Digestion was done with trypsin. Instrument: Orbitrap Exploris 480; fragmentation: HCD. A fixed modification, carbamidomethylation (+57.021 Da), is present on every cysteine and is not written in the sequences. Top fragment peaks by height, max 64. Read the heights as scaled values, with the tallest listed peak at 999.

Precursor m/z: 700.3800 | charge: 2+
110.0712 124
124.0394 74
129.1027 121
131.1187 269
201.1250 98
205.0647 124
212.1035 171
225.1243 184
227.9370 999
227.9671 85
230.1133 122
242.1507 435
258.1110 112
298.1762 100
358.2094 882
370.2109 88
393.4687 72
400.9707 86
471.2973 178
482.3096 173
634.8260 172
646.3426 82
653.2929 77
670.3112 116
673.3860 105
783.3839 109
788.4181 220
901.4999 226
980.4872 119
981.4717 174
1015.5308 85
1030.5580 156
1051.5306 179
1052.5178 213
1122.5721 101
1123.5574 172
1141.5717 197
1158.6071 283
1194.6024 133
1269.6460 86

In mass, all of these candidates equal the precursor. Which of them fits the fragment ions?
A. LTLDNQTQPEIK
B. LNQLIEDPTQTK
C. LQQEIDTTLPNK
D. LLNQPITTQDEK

The answer is C, LQQEIDTTLPNK. For the b and y ions, the match counts are 1 for A, 0 for B, 9 for C and 0 for D.

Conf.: confident
Ions assigned: y1-H2O = 129.10, int. PN = 212.10, b2-NH3 = 225.12, int. QE-CO = 230.11, b2 = 242.15, int. QE = 258.11, y3 = 358.21, b3 = 370.21, y4 = 471.30, y11-H2O++ = 634.83, y6 = 673.39, y7 = 788.42, y8 = 901.50, y9 = 1030.56, b10-NH3 = 1122.57, y10-NH3 = 1141.57, y10 = 1158.61, y11-NH3 = 1269.65